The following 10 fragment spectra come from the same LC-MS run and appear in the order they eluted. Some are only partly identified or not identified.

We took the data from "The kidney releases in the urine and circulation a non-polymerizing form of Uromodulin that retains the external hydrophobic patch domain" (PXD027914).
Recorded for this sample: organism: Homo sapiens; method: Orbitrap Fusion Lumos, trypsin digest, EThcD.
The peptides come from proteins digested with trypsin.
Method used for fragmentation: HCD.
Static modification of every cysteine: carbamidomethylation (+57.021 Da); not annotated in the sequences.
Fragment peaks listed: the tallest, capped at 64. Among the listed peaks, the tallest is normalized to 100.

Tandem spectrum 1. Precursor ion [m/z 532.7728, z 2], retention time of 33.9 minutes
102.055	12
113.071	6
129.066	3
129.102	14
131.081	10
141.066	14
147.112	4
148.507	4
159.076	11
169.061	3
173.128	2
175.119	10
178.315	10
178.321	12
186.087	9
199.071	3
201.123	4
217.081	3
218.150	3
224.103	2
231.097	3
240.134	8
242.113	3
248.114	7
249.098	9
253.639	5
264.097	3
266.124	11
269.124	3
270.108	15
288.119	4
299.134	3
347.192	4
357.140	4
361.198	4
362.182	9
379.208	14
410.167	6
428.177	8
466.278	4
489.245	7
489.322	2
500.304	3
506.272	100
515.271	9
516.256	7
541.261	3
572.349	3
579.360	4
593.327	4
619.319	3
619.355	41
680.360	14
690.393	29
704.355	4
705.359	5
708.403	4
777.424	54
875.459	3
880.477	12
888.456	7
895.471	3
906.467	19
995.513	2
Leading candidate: GTESALPYAR
ID confidence: high, 99%
Alternative assignments: n/a
Calculated monoisotopic mass: 1063.5298 Da
Fragment annotation: E immonium 102.055, a2 131.081, b2-H2O 141.066, b2 159.076, y1 175.119, ES-H2O internal 199.071, ES internal 217.081, TE internal 231.097, b3-H2O 270.108, b3 288.119, b4-H2O 357.140, b5-H2O 428.177, y4-NH3 489.245, y4 506.272, b6-H2O 541.261, y5 619.355, y6 690.393, y7 777.424, y8-H2O 888.456, y8 906.467

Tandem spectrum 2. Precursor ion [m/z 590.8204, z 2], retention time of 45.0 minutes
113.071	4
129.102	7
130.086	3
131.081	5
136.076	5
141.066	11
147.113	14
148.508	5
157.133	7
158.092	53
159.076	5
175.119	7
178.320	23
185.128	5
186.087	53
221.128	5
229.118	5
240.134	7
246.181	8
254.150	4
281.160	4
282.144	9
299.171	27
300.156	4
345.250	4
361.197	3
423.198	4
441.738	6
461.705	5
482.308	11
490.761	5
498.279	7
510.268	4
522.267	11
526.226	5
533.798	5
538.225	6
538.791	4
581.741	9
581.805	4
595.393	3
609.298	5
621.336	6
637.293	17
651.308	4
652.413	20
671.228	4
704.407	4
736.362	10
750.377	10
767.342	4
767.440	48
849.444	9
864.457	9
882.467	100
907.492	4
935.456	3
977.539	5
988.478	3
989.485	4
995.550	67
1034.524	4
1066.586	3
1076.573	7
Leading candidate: DALDNGLHVVK
ID confidence: medium, 80%
Alternative assignments: DALNDGLHVVK (very low, 10%)
Fragment annotation (best match): y1-H2O 129.102, y1-NH3 130.086, y1 147.113, a2 159.076, y2 246.181, b3-H2O 282.144, b3 300.156, y3 345.250, y4 482.308, y5 595.393, y6 652.413, y8-NH3 864.457, b9 935.456, y9-NH3 977.539, b10 1034.524

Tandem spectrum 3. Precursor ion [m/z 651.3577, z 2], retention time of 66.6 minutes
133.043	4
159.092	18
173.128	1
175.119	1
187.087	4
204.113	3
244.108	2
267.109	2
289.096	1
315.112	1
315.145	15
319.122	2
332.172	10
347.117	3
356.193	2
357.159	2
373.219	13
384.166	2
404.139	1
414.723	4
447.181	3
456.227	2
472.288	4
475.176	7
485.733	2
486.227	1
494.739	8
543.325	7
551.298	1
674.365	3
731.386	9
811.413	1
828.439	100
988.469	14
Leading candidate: SIIEDIDKVGGR
ID confidence: low, 60%
Alternative assignments: other (low, 40%)
Fragment annotation: a2 173.128, y1 175.119, y10++ 551.298

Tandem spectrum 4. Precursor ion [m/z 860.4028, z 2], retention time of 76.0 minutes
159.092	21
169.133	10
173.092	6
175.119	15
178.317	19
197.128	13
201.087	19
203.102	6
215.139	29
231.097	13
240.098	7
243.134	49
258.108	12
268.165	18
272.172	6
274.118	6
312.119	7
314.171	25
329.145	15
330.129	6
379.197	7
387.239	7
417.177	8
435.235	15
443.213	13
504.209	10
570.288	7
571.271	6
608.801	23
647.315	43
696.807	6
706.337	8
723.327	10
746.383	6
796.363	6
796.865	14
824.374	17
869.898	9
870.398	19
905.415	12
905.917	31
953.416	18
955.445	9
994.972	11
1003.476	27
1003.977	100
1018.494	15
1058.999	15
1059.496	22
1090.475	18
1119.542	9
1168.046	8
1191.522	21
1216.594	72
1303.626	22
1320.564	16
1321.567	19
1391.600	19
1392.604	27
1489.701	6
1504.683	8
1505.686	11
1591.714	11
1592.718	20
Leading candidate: TEWSPTGTNVPDYPR
ID confidence: high, 99%
Alternative assignments: n/a
Calculated monoisotopic mass: 1718.7900 Da
Fragment annotation: W immonium 159.092, y1 175.119, a2 203.102, b2 231.097, y2 272.172, b3 417.177, y3 435.235, b4 504.209, PTGTNV internal 570.288, y11++ 608.801, y5 647.315, y6 746.383, y9 1018.494, y10 1119.542, y11 1216.594, y12 1303.626, y13 1489.701

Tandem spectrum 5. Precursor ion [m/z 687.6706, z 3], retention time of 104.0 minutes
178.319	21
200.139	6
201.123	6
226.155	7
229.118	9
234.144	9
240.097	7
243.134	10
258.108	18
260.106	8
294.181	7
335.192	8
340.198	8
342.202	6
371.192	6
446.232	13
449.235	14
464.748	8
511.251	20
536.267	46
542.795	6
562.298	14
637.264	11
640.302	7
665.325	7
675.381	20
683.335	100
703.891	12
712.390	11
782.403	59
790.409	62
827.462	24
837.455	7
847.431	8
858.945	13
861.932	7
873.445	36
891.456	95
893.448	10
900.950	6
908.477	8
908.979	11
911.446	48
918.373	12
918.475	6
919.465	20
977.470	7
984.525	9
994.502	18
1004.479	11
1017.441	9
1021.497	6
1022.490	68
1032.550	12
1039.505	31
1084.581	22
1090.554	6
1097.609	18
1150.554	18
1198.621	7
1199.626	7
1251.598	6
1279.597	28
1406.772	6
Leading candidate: ERLYLDTMQEVFSNTSK
ID confidence: high, 99%
Alternative assignments: n/a
Calculated monoisotopic mass: 2059.9885 Da
Fragment annotation: LD-CO internal 201.123, LD internal 229.118, y2 234.144, QE-H2O internal 240.097, QE internal 258.108, MQ internal 260.106, y3 335.192, b7++ 446.232, y4 449.235, y9-H2O++ 511.251, y5 536.267, b4 562.298, b10++ 640.302, y6-H2O 665.325, b5 675.381, y6 683.335, y7 782.403, b6 790.409, b7-H2O 873.445, b7 891.456, y8 911.446, a8 994.502, b8-H2O 1004.479, y9-H2O 1021.497, b8 1022.490, y9 1039.505, b9 1150.554, a10 1251.598, b10 1279.597

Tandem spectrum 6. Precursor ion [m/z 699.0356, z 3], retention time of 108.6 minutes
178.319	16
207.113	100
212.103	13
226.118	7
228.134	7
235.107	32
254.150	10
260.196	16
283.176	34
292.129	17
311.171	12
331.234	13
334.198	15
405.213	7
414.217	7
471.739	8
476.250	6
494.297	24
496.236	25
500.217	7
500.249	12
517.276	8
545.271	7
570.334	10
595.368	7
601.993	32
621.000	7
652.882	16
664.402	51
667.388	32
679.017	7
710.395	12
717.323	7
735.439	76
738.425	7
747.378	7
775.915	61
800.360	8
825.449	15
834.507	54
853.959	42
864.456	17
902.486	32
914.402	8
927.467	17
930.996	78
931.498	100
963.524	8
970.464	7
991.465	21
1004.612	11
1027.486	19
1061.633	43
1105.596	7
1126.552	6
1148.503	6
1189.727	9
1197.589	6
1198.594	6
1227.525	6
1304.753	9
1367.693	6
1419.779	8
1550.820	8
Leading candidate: AYGPGVMDDKGGIVAGIYALK
ID confidence: high, 99%
Alternative assignments: n/a
Calculated monoisotopic mass: 2094.0820 Da
Fragment annotation: a2 207.113, GPG internal 212.103, GGI internal 228.134, b2 235.107, PGV internal 254.150, y2 260.196, b3 292.129, GPGV internal 311.171, y3 331.234, AGIY internal 405.213, y4 494.297, PGVMD internal 500.217, a6 517.276, b6 545.271, y12++ 595.368, y18+++ 601.993, y19+++ 621.000, y13++ 652.882, y6 664.402, y14++ 710.395, y7 735.439, y15++ 775.915, y16++ 825.449, y8 834.507, y17++ 853.959, y18++ 902.486, y19++ 930.996, y19++ isotope 931.498, y10 1004.612, y11 1061.633, b12 1148.503, y12 1189.727, y13 1304.753, y14 1419.779, y15 1550.820

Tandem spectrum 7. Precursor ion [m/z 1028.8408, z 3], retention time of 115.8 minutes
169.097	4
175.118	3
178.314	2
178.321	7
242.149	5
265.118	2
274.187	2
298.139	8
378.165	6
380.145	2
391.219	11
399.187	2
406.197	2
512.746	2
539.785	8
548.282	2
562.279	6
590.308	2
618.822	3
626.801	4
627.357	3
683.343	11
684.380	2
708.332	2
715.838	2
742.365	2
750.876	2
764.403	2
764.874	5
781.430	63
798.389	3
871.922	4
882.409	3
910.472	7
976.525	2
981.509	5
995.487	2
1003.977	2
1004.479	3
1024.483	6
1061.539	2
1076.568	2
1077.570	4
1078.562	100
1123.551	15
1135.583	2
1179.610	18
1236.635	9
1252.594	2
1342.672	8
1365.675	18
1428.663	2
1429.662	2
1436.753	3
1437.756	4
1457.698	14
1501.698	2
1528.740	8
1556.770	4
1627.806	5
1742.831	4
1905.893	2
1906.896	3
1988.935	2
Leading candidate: IQFSAHGGPEVLEYVDYTPAEPGPQQVR
ID confidence: high, 99%
Alternative assignments: n/a
Calculated monoisotopic mass: 3083.4989 Da
Fragment annotation: PA internal 169.097, y1 175.118, b2 242.149, YT internal 265.118, y2 274.187, PAE internal 298.139, YVD internal 378.165, DYT internal 380.145, y7++ 391.219, TPAE internal 399.187, LEY internal 406.197, b10++ 512.746, y10++ 539.785, b11++ 562.279, y11++ 590.308, b12++ 618.822, y5 627.357, b13++ 683.343, y6 684.380, y7-NH3 764.403, b14++ 764.874, y7 781.430, b8 798.389, b16++ 871.922, y8 910.472, y9 981.509, b18++ 1003.977, b18++ isotope 1004.479, b10 1024.483, y10-NH3 1061.539, y10 1078.562, b11 1123.551, y11 1179.610, b12 1236.635, y12 1342.672, b13 1365.675, y13 1457.698, b14 1528.740, y14 1556.770, b15 1627.806, b16 1742.831, b17 1905.893, b17 isotope 1906.896, b18-H2O 1988.935

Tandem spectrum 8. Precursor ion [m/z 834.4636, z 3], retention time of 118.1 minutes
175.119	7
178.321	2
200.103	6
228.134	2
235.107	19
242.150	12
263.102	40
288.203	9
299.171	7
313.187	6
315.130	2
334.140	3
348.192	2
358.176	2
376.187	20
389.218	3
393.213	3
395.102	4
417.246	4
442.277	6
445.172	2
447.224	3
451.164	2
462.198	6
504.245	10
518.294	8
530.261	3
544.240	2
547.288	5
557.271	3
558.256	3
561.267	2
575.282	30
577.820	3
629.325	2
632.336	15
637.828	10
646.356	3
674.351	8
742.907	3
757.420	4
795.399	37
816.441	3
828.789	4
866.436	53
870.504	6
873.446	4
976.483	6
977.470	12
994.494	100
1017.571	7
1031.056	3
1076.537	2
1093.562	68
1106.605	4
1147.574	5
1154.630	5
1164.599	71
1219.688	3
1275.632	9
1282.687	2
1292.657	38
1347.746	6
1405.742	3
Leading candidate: RPLQLNAQGQLQHFLSLDGLPR
ID confidence: fairly high, 90%
Alternative assignments: n/a
Calculated monoisotopic mass: 2500.3663 Da
Fragment annotation: y1 175.119, y4 442.277, y10++ 577.820, b13++ 742.907, y7 757.420, b14++ 816.441, precursor-NH3+++ 828.789, y8 870.504, y9 1017.571, b10 1106.605, y10 1154.630, b11 1219.688, y11 1282.687, b12 1347.746
Apparently also in the isolation window: DFIQAVQAYNTEIR, 2+, precursor 834.42. Ions: b2 263.102, y2 288.203, b3 376.187, y3 417.246, b4 504.245, y4 518.294, b5 575.282, y5 632.336, b6 674.351, y6 795.399, y7 866.436, b8 873.446, y8 994.494, y9 1093.562, y10 1164.599, y11 1292.657, y12 1405.742

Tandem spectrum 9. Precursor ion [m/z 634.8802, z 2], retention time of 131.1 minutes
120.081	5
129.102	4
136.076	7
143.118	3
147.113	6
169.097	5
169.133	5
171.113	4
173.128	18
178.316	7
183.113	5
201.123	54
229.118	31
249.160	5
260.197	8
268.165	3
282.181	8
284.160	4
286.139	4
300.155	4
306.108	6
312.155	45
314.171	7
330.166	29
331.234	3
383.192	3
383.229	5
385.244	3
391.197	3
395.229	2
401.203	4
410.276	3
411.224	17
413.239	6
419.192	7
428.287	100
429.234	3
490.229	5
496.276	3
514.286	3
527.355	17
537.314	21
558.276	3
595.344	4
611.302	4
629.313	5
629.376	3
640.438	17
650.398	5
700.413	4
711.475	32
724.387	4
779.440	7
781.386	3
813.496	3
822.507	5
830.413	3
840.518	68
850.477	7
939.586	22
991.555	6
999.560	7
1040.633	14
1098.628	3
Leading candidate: DLTVEALVPALK
ID confidence: high, 99%
Alternative assignments: n/a
Calculated monoisotopic mass: 1267.7388 Da
Fragment annotation: y1-H2O 129.102, y1 147.113, PA internal 169.097, a2 201.123, b2 229.118, y2 260.197, VPA internal 268.165, PAL internal 282.181, VEA internal 300.155, b3-H2O 312.155, EAL internal 314.171, b3 330.166, y3 331.234, TVEA internal 401.203, y4-H2O 410.276, b4-H2O 411.224, VEAL internal 413.239, y4 428.287, b4 429.234, y5 527.355, b5 558.276, b6-H2O 611.302, b6 629.313, y6 640.438, y7 711.475, b7-H2O 724.387, y8-H2O 822.507, y8 840.518, y9 939.586, y10 1040.633

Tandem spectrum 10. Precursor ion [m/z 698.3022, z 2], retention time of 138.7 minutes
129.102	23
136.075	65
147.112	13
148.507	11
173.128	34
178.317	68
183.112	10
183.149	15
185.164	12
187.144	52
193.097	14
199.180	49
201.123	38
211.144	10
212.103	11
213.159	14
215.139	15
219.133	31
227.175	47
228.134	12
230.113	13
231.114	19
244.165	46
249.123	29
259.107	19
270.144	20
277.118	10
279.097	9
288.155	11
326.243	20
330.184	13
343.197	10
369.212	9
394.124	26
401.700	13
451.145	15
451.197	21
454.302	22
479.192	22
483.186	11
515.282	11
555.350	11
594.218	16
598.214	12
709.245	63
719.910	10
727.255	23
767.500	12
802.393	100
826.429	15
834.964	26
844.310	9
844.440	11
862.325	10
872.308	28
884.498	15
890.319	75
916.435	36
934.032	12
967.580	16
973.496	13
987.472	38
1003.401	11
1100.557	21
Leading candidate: EFGYDDYLSSLS
ID confidence: fairly high, 90%
Alternative assignments: n/a
Calculated monoisotopic mass: 1394.5878 Da
Fragment annotation: Y immonium 136.075, y2-H2O 201.123, y2 219.133, a2 249.123, b2-H2O 259.107, b2 277.118, y3-H2O 288.155, YDD internal 394.124, GYDD internal 451.145, b4-H2O 479.192, FGYD internal 483.186, b5-H2O 594.218, b6-H2O 709.245, b6 727.255, a7 862.325, b7-H2O 872.308, b7 890.319, b8 1003.401
Apparently also in the isolation window: TLQTAIDTFLANPNDDTLK, 3+, precursor 697.69. Ions: y1 147.112, b2 215.139, b3 343.197, b5 515.282, y7 802.393, b8 844.440, y8 916.435, y9 987.472, y10 1100.557